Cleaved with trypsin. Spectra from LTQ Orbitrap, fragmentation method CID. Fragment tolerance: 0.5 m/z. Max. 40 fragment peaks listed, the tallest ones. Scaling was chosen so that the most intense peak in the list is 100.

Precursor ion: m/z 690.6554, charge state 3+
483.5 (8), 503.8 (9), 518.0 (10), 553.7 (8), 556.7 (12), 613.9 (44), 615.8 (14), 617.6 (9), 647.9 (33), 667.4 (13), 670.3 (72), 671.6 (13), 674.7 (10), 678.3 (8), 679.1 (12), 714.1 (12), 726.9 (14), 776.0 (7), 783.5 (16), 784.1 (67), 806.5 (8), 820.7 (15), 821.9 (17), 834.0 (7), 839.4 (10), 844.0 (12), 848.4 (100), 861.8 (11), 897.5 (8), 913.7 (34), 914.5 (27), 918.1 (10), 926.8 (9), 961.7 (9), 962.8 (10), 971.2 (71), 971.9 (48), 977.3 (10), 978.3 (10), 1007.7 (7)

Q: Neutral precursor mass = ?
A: 2068.944 Da, which is the difference m/z − 1.00728 multiplied by 3.

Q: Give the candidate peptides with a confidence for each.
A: GADMENILNFEKDYPDAK
How sure: high

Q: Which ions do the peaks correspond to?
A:
- y(8)^2, 483.5
- b(10)^2, 553.7
- y(9)^2, 556.7
- y(10)^2, 613.9
- b(11)^2, 617.6
- y(11)^2, 670.3
- y(12)^2, 726.9
- y(13)^2, 784.1
- y(14)^2, 848.4
- y(15)^2, 913.7
- b(16)-H2O^2, 918.1
- b(16)^2, 926.8
- y(16)^2, 971.2

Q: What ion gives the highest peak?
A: That peak, m/z 848.4, is y(14)^2: the last 14 residues (ENILNFEKDYPDAK), charge 2+.